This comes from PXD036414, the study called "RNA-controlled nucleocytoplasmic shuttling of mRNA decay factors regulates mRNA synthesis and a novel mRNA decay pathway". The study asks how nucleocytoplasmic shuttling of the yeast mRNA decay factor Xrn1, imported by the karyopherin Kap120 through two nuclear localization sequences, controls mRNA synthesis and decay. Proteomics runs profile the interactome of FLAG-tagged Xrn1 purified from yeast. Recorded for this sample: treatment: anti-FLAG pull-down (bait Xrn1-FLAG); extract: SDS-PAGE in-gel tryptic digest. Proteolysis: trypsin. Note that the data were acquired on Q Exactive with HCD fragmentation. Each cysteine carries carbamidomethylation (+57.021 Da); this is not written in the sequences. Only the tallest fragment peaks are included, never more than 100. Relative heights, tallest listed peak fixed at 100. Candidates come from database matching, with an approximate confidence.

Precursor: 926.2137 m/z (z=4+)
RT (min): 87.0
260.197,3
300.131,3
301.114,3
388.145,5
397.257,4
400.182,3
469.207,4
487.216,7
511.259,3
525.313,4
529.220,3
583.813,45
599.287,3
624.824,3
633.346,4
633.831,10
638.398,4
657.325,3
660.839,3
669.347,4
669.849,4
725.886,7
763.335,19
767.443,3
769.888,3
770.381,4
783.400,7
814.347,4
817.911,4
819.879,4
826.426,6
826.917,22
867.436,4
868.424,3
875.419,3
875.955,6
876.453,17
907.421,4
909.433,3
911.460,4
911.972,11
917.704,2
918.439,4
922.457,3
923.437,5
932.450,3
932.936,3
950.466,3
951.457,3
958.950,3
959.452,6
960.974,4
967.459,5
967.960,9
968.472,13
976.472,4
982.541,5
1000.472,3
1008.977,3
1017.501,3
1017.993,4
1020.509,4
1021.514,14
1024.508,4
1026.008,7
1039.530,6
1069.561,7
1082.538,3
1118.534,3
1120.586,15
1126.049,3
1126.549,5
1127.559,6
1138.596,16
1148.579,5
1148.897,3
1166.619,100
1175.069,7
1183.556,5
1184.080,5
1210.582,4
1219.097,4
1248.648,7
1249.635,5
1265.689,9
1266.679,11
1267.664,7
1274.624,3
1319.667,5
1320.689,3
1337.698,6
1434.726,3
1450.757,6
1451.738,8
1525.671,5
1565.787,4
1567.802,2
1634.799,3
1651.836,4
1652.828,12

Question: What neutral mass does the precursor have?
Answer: 3700.826 Da, found by subtracting 1.00728 from the m/z and multiplying the difference by 4.

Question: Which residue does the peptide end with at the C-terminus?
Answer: K, that is, lysine.

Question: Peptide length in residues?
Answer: It contains 34 residues.

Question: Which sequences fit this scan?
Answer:
1) ELLNM(ox)LHTAVQANSNNNAVSNGQVPSSQELQHLK - 99%

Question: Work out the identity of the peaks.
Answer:
- y2, 260.197
- internal-NNA, 300.131
- y3, 397.257
- internal-PSSQ, 400.182
- b9-H2O 2+, 511.259
- y4, 525.313
- y10 2+, 583.813
- b5-H2O, 599.287
- b11-H2O 2+, 624.824
- y11 2+, 633.346
- b11 2+, 633.831
- y5, 638.398
- b12-NH3 2+, 660.839
- b12 2+, 669.347
- b12 2+ isotope, 669.849
- y13 2+, 725.886
- y6, 767.443
- b14 2+, 769.888
- b15-H2O 2+, 817.911
- y15 2+, 826.426
- b15 2+, 826.917
- b7, 867.436
- b16-NH3 2+, 875.419
- y16 2+, 875.955
- y17 2+, 911.460
- b17-NH3 2+, 932.450
- b8-H2O, 950.466
- b8-NH3, 951.457
- b18-H2O 2+, 967.459
- b18-NH3 2+, 967.960
- b8, 968.472
- b18 2+, 976.472
- y8, 982.541
- b19-NH3 2+, 1017.501
- b9-H2O, 1021.514
- b19 2+, 1026.008
- b9, 1039.530
- y9, 1069.561
- y20 2+, 1082.538
- b10-H2O, 1120.586
- y21 2+, 1126.049
- b21 2+, 1126.549
- b10, 1138.596
- y10, 1166.619
- b23-NH3 2+, 1210.582
- b23 2+, 1219.097
- b11-H2O, 1248.648
- b11-NH3, 1249.635
- y11, 1265.689
- b12-H2O, 1319.667
- b12, 1337.698
- b13-NH3, 1434.726
- y13, 1450.757
- b13, 1451.738
- b15-H2O, 1634.799
- y15, 1651.836
- b15, 1652.828

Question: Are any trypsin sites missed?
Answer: None present.

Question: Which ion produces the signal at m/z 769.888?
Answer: Assignment for m/z 769.888: b14 2+, i.e. the first 14 residues (ELLNMLHTAVQANS), charge 2+.